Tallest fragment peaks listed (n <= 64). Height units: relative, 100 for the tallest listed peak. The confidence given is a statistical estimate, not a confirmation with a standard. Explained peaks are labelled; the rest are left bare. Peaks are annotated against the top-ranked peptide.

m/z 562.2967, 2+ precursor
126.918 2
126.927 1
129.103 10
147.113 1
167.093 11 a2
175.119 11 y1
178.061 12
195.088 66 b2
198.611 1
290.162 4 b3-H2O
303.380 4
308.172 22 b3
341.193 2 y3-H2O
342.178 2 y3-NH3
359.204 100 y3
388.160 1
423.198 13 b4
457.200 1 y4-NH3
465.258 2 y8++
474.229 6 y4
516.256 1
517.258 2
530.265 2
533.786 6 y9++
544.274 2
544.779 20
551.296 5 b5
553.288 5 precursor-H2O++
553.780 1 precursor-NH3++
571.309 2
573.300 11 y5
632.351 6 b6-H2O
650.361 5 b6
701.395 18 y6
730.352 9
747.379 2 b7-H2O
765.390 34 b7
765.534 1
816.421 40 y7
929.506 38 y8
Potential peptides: {"GHLDKVDPSR": "99%"}
Modifications: none
Calculated monoisotopic mass: 1122.5782 Da
Intensity explained: 85%
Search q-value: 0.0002
From protein: ATP synthase subunit alpha (ATP5A1, A0A2B4T1C4)
Residues the ladder does not order: P8-S9

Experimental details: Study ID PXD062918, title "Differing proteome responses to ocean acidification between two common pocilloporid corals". The sample comes from Stylophora pistillata. Sample conditions: material: whole body tissue; treatment: seawater pCO2 ~940 ppm; time: 62 days; medium: seawater at 28 C; method: Q Exactive HF, label-free. The sample was digested using trypsin. The fragments were produced by HCD.